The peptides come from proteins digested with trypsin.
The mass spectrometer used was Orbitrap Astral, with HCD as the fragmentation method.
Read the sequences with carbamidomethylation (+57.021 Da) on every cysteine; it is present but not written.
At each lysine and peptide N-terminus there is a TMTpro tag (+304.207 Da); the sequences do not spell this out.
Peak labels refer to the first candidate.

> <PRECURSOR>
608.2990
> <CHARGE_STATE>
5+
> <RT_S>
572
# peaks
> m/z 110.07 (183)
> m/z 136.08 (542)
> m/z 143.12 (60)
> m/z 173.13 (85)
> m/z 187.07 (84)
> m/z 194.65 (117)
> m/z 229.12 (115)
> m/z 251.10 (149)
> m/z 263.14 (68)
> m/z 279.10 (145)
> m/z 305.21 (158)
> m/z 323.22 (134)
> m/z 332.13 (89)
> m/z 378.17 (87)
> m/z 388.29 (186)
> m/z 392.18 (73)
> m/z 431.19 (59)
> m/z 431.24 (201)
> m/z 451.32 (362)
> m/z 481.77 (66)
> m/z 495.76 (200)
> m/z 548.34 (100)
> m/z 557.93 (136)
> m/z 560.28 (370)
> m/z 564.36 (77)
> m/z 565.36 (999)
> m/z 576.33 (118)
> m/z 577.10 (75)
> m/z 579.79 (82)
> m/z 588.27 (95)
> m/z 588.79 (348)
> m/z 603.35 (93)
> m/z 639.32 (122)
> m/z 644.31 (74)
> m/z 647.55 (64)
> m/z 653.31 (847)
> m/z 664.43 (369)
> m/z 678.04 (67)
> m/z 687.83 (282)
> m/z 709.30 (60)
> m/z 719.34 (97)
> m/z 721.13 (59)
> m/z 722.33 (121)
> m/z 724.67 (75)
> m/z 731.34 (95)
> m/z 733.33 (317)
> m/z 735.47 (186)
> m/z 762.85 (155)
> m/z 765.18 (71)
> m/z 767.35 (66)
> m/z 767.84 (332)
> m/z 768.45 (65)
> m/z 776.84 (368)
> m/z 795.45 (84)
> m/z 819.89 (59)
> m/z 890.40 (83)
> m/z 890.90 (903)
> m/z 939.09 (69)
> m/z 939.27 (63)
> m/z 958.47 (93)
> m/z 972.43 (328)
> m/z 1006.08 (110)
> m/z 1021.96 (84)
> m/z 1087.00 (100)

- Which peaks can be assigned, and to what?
  y1 451.32
y2 565.36
y3 664.43
y4 735.47
b5++ 431.24
b6++ 495.76
b7++ 560.28
b8++ 588.79
b9++ 653.31
b10++ 733.33
b11++ 776.84
b13++ 890.90
b14++ 972.43
b15++ 1021.96
b8-H2O++ 579.79
b9-H2O++ 644.31
b11-H2O++ 767.84
int(EG) 187.07
int(ID) 229.12
int(DY-CO) 251.10
int(YV) 263.14
int(DY) 279.10
int(EMA) 332.13
int(DYV) 378.17
int(IDY) 392.18
int(VEMA) 431.19
imm. Y 136.08
intact tag 305.21

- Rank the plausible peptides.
  LRGDDEEGECSIDYVEMAVNK, confident, 99%

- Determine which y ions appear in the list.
  y1, y2, y3 and y4.

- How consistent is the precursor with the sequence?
  The expected m/z is 608.3006, making the error -2.6 ppm.